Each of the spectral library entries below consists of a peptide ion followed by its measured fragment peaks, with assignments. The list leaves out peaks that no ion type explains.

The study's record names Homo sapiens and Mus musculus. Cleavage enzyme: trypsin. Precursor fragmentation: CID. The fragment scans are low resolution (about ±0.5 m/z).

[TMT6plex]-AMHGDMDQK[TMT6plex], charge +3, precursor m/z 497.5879
285.17/12 (b3²⁺)
313.80/10 (b4²⁺)
371.15/100 (b5²⁺)
376.31/31 (y1)
377.14/3 (y1 M+1)
432.23/15 (b2)
433.27/2 (b2 M+1)
436.82/33 (b6²⁺)
485.37/22 (b7-H2O²⁺)
487.36/14 (y2-NH3)
491.72/49 (prec-H2O³⁺)
504.29/26 (y2)
505.30/3 (y2 M+1)
541.39/3 (a3)
558.23/14 (b8²⁺)
602.36/3 (y3-NH3)
619.31/28 (y3)
620.25/3 (y3 M+1)
741.26/7 (b5)
750.49/11 (y4)
751.54/2 (y4 M+1)
922.38/3 (y6)
How sure: almost certain

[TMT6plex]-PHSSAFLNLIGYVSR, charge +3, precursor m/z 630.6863
428.78/7 (b6²⁺)
485.58/31 (b7²⁺)
542.41/28 (b8²⁺)
581.30/72 (y5)
582.25/21 (y5 M+1)
589.90/11 (b9-H2O²⁺)
599.03/100 (b9²⁺)
624.81/21 (prec-H2O³⁺)
655.21/30 (b10²⁺)
683.87/17 (b11²⁺)
694.36/39 (y6)
695.36/10 (y6 M+1)
807.46/8 (y7)
828.51/20 (a6)
921.35/10 (y8)
969.49/2 (b7)
How sure: almost certain

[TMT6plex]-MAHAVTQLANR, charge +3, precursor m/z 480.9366
271.20/17 (y2-H2O)
285.24/58 (b3²⁺)
289.08/3 (y2)
320.79/100 (b4²⁺)
351.76/8 (y6²⁺)
360.20/28 (y3)
370.12/47 (b5²⁺)
411.81/23 (b6-H2O²⁺)
420.73/27 (b6²⁺)
432.23/11 (b2)
473.27/17 (y4)
474.11/2 (y4 M+1)
475.08/41 (prec-H2O³⁺)
484.77/3 (b7²⁺)
541.51/26 (b8²⁺)
569.32/24 (b3)
570.19/4 (b3 M+1)
576.84/5 (b9²⁺)
601.21/27 (y5)
640.37/4 (b4)
702.35/67 (y6)
703.37/7 (y6 M+1)
739.41/3 (b5)
801.41/14 (y7)
872.50/7 (y8)
873.39/5 (y8 M+1)
How sure: almost certain